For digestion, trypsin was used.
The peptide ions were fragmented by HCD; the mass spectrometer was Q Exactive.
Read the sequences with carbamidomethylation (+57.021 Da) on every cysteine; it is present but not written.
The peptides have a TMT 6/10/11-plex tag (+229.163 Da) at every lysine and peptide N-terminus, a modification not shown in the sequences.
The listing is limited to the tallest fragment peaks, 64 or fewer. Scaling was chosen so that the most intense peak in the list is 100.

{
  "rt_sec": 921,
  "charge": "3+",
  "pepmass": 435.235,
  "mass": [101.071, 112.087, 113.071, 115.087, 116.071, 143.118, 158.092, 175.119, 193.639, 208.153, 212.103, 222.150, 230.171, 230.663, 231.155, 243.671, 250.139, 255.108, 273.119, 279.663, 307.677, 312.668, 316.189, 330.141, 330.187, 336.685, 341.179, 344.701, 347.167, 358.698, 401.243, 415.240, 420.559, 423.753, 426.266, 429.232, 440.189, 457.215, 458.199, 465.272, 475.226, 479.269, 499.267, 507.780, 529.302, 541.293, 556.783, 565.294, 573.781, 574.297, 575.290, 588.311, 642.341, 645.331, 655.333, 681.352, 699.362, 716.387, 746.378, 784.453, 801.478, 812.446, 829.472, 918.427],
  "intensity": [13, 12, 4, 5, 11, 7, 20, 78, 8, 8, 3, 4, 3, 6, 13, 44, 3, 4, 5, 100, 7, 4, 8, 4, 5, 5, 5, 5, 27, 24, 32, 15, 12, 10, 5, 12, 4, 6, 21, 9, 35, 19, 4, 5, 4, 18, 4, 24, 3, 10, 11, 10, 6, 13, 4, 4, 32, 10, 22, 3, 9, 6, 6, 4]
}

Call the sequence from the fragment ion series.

The precursor at m/z 435.235, charge 3+, has a neutral mass of 1302.683 Da.

For the y series, read from the C-terminus and start from water plus a proton (19.018):
y1 175.119: +156.101 = R
y3 347.167: +172.048 = maybe D + G; order not shown
y4 475.226: +128.059 = Q
y5 588.311: +113.085 = L/I
y6 645.331: +57.020 = G
y7 746.378: +101.047 = T
y9 918.427: +172.049 = maybe D + G; order not shown
MH+ minus the last y ion: 385.26 = R with the terminal +229.16

b series, N-terminal end first, starting from the mass of a proton (1.007):
b ion 716.387: +715.380 = residues left unassigned
b ion 829.472: +113.085 = L/I

These singly charged ions give only part of the sequence: R[172.049]TGLQ[172.048]R. Any L could be I.

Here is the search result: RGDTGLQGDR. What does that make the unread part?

172.049: GD, 172.048 by calculation
172.048: GD, 172.048 by calculation
Total: 1302.684 Da calculated, 1302.683 Da from the precursor.

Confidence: very strong
Fragment ions:
  101.07 immonium Q
  112.09 immonium R-NH3
  158.09 y1-NH3
  175.12 y1
  193.64 b1++
  222.15 b2++
  230.17 whole tag
  273.12 y2-NH3
  279.66 b3++
  330.14 y3-NH3
  330.19 b4++
  347.17 y3
  358.70 b5++
  415.24 b6++
  426.27 b2-NH3
  429.23 parent-H2O+++
  457.22 y4-H2O
  458.20 y4-NH3
  475.23 y4
  479.27 b7++
  499.27 b8-NH3++
  507.78 b8++
  541.29 b3-NH3
  556.78 b9-NH3++
  565.29 b9++
  588.31 y5
  642.34 b4-NH3
  645.33 y6
  699.36 b5-NH3
  716.39 b5
  746.38 y7
  801.48 a6
  812.45 b6-NH3
  829.47 b6
  918.43 y9